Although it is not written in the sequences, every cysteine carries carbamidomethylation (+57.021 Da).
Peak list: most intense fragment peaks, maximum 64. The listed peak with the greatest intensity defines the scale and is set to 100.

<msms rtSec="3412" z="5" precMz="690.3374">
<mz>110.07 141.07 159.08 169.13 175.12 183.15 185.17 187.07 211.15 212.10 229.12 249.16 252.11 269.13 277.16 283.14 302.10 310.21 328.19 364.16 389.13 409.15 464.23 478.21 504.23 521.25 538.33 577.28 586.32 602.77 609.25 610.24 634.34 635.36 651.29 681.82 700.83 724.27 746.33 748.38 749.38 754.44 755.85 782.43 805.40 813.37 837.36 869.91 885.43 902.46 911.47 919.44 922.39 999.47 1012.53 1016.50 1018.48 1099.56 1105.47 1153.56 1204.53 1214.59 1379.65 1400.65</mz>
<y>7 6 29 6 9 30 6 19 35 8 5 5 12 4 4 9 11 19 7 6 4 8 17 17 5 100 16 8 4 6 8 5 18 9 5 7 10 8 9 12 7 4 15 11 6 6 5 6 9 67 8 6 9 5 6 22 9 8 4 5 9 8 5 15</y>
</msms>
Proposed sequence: DADSTEFRPNAPVPLVIDMPEHNPGNLGGTMR, 99%
Molecular formula: C147H231N43O49S2 | Mass error: +4.6 ppm | Share of listed intensity explained: 80% | Bond coverage: 21 of 31 | Residues whose order the peaks leave open: D1-A2, T5-R8, P9-A11, P14-L15, P20-E21, G29-M31
Labelled peaks:
| m/z | ion |
|---|---|
| 110.07 | immonium H |
| 159.08 | a2 |
| 175.12 | y1 |
| 183.15 | internal-PL-CO |
| 187.07 | b2 |
| 211.15 | internal-PL |
| 212.10 | internal-PN |
| 229.12 | internal-ID |
| 252.11 | internal-HN |
| 269.13 | internal-NPG |
| 283.14 | internal-PNA |
| 302.10 | b3 |
| 310.21 | internal-VPL |
| 328.19 | internal-VID |
| 364.16 | internal-PEH |
| 389.13 | b4 |
| 464.23 | y4 |
| 478.21 | internal-PEHN |
| 521.25 | y5 |
| 538.33 | internal-PLVID |
| 577.28 | y11++ |
| 602.77 | b11++ |
| 634.34 | y6 |
| 651.29 | b12++ |
| 681.82 | y13-NH3++ |
| 700.83 | b13++ |
| 748.38 | y7 |
| 755.85 | y14++ |
| 805.40 | y8 |
| 813.37 | y15++ |
| 869.91 | y16++ |
| 885.43 | y9-NH3 |
| 902.46 | y9 |
| 919.44 | y17++ |
| 922.39 | b8 |
| 999.47 | y10-NH3 |
| 1016.50 | y10 |
| 1153.56 | y11 |
| 1204.53 | b11 |
| 1379.65 | y13 |
| 1400.65 | b13 |

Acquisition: Organism: Homo sapiens. Enzyme: trypsin. Peptide fragmentation: HCD.